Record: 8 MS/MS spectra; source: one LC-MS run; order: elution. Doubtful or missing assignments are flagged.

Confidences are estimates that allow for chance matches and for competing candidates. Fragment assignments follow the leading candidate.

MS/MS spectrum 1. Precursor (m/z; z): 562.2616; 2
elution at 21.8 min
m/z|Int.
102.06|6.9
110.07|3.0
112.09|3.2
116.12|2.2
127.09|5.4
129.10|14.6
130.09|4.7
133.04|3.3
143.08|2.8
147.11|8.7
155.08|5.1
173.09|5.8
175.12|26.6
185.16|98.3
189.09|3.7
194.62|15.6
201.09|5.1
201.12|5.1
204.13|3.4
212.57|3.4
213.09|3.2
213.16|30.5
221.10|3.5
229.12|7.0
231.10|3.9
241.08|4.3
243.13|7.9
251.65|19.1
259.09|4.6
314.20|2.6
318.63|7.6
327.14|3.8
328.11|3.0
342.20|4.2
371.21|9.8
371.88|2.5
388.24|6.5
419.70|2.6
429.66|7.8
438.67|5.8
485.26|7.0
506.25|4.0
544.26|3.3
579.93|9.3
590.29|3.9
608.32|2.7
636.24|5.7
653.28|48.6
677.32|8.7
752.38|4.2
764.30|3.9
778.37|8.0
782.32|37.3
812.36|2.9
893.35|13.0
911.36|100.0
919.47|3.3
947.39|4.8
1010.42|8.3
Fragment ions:
  147.11 y(1)
  653.28 y(5)
  327.14 y(5)²⁺
  782.32 y(6)
  1010.42 y(8)
  229.12 b(2)
  342.20 b(3)
  129.10 y(1)-H2O
  130.09 y(1)-NH3
  636.24 y(5)-NH3
  318.63 y(5)-NH3²⁺
  201.12 a(2)
  102.06 imm(E)
Proposed sequence: LDIETM[+15.9949]EEK [uncertain]

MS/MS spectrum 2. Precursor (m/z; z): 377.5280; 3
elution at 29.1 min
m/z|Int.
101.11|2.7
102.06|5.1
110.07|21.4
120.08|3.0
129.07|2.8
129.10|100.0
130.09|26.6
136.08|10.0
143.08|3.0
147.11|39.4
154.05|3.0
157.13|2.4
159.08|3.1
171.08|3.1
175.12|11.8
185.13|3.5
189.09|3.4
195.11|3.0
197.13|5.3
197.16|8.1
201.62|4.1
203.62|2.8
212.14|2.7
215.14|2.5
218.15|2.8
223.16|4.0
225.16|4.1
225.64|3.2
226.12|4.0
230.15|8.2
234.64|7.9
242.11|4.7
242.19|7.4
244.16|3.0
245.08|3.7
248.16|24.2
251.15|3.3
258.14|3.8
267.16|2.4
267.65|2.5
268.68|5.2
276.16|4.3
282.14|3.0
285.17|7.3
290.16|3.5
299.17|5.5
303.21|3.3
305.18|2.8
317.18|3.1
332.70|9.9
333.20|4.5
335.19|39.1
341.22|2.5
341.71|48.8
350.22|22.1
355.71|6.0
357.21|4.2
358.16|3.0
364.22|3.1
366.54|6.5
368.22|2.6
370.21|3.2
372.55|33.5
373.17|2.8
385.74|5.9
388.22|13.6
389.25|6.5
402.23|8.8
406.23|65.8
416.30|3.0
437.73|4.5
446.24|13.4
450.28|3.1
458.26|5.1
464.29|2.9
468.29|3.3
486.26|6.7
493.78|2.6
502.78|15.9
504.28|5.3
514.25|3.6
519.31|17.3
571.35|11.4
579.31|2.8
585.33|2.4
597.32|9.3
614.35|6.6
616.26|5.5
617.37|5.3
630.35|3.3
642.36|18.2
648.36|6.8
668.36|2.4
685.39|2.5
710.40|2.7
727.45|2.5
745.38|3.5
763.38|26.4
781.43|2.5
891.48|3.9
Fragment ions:
  147.11 y(1)
  218.15 y(2)
  305.18 y(3)
  402.23 y(4)
  201.62 y(4)²⁺
  630.35 y(6)
  616.26 b(5)
  129.10 y(1)-H2O
  130.09 y(1)-NH3
  226.12 b(2)-NH3
  242.11 b(4)-H2O²⁺
  101.11 imm(K)
  102.06 imm(E)
Proposed sequence: NKEEDLPSAK [probable]
Likely also present: KLKDELASTK/3 at m/z 378.22, with b(2) 242.19, y(2) 248.16, y(3) 335.19, y(4) 406.23, y(5) 519.31, b(5) 614.35, y(6) 648.36, y(7) 763.38, y(8) 891.48

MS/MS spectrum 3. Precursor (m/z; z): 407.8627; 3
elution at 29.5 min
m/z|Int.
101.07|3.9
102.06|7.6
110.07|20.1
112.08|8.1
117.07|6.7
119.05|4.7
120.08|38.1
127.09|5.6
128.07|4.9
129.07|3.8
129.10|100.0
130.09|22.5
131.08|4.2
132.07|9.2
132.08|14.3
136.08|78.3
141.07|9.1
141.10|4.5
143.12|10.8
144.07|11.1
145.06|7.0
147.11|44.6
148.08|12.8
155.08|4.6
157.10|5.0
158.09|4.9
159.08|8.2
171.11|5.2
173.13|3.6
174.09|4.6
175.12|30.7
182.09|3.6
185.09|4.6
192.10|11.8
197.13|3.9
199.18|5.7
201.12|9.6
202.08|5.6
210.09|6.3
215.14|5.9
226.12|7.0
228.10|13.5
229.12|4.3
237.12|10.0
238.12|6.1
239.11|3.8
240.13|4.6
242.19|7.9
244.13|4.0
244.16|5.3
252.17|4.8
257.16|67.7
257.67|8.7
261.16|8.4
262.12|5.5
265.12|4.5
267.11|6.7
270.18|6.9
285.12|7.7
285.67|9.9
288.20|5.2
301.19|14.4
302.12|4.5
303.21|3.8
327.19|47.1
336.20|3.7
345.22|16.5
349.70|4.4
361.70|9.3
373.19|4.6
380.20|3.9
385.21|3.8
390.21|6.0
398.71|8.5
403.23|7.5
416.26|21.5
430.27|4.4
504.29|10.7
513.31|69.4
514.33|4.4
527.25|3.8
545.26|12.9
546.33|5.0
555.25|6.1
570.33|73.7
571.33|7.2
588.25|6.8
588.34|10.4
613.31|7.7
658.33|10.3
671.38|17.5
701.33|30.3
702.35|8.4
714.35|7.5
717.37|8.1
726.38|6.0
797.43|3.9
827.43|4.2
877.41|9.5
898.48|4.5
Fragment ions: none made
Proposed sequence: no confident match

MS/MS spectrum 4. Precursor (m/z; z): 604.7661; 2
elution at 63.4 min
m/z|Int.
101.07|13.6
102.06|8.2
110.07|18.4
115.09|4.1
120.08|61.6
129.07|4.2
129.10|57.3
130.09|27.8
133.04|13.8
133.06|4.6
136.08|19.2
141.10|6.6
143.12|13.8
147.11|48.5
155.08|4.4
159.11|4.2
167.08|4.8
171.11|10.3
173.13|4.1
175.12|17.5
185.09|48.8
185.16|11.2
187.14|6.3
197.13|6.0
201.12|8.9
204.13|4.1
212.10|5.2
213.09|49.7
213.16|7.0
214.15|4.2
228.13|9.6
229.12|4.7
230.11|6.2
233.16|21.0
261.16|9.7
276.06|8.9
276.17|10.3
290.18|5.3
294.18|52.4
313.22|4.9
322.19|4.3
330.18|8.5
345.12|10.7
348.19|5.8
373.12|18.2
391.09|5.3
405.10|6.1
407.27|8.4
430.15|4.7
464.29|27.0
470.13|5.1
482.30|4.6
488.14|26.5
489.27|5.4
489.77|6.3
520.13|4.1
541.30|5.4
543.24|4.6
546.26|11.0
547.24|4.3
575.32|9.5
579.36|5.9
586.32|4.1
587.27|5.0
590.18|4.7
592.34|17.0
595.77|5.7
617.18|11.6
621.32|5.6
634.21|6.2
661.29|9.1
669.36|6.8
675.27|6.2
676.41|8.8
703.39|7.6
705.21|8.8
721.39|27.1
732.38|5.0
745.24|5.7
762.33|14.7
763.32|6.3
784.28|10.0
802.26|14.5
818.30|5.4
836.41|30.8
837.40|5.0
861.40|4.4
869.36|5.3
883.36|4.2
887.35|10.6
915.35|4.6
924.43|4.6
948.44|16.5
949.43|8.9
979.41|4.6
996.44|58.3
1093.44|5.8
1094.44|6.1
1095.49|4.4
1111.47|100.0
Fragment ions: none made
Proposed sequence: no peptide assigned

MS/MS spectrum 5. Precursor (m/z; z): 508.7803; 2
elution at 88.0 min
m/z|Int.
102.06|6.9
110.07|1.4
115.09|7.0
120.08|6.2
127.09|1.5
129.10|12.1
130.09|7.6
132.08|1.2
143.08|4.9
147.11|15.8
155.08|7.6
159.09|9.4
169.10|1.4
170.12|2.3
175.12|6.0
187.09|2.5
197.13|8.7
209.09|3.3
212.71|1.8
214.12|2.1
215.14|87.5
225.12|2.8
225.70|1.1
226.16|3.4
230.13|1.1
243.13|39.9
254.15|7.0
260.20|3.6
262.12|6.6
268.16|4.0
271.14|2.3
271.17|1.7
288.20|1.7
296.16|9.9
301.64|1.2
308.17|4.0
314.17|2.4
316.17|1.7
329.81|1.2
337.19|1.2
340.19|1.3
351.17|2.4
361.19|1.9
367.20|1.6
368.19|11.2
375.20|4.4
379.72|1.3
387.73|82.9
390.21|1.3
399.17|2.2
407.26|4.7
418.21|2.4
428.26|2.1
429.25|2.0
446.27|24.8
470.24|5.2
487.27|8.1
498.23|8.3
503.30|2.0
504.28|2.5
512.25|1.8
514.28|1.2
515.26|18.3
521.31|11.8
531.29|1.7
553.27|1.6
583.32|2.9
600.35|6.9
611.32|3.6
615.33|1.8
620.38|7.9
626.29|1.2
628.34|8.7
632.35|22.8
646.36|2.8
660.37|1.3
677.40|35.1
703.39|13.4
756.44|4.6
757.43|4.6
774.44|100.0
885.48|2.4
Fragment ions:
  175.12 y(1)
  288.20 y(2)
  446.27 y(4)
  632.35 y(5)
  703.39 y(6)
  243.13 b(2)
  314.17 b(3)
  271.17 y(2)-NH3
  428.26 y(4)-H2O
  429.25 y(4)-NH3
  615.33 y(5)-NH3
  308.17 y(5)-NH3²⁺
  225.12 b(2)-H2O
  296.16 b(3)-H2O
  367.20 b(4)-H2O
  553.27 b(5)-H2O
  102.06 a(1)
  215.14 a(2)
  159.09 imm(W)
Proposed sequence: ELAAWGTLR [probable]

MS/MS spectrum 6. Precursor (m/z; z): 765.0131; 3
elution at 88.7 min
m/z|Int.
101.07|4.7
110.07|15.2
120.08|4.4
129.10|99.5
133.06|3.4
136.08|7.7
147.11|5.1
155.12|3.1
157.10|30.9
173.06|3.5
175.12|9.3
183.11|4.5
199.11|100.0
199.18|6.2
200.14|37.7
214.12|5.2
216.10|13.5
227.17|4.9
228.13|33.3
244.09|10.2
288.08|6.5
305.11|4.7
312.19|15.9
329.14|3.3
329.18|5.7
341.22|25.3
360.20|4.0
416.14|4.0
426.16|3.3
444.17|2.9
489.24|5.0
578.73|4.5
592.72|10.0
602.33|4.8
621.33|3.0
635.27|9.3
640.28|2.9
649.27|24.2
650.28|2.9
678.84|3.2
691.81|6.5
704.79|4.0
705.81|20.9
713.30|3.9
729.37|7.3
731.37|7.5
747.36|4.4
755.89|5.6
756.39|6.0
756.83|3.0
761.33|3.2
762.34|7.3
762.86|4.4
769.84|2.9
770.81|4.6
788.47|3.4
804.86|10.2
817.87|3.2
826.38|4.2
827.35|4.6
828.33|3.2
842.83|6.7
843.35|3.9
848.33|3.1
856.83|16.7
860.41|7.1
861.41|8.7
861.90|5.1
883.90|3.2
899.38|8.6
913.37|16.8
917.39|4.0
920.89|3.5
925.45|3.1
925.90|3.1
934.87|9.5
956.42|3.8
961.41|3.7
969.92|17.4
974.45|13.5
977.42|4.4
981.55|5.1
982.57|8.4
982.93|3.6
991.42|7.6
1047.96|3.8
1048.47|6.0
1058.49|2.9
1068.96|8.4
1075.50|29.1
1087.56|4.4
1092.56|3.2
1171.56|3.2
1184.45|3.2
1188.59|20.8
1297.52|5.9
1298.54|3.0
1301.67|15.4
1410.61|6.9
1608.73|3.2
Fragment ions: none made
Proposed sequence: no peptide assigned

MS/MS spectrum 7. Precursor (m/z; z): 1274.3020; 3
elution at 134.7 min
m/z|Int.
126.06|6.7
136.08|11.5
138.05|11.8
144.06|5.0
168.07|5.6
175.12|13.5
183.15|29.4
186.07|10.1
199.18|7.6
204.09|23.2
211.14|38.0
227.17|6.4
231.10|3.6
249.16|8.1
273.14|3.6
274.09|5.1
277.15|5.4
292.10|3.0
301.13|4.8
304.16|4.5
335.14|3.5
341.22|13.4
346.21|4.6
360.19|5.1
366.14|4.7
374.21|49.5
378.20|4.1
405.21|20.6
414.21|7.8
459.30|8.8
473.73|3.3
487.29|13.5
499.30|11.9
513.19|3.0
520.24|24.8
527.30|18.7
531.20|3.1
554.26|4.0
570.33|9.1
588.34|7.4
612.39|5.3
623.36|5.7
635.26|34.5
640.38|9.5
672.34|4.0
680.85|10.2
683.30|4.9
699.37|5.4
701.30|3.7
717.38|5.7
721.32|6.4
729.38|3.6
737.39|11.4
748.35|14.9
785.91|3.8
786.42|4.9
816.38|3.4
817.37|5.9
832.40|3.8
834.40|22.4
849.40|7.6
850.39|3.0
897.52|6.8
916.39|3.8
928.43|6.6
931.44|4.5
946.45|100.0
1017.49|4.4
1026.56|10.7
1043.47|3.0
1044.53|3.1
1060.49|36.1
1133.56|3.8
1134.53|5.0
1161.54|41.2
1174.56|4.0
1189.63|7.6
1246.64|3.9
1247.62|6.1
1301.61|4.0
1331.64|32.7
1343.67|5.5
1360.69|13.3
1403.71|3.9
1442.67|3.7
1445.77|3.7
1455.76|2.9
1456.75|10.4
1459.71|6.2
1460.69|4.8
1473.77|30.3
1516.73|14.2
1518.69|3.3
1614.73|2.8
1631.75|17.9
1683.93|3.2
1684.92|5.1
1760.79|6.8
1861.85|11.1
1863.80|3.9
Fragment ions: none made
Proposed sequence: unknown

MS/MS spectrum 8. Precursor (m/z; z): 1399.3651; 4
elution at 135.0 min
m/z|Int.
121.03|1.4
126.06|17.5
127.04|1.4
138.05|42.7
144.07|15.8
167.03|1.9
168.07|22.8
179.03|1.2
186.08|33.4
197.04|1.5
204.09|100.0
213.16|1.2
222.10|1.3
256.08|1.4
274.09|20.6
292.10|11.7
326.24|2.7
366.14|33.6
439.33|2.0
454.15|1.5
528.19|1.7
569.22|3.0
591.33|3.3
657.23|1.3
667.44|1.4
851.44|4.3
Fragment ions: none made
Proposed sequence: unidentified

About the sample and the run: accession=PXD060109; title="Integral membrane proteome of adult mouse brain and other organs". Biological source: Mus musculus. Sample conditions: genotype: wild type; material: intestine; extract: integral membrane fraction (carbonate-extracted); time: adult. Proteins were proteolysed with trypsin.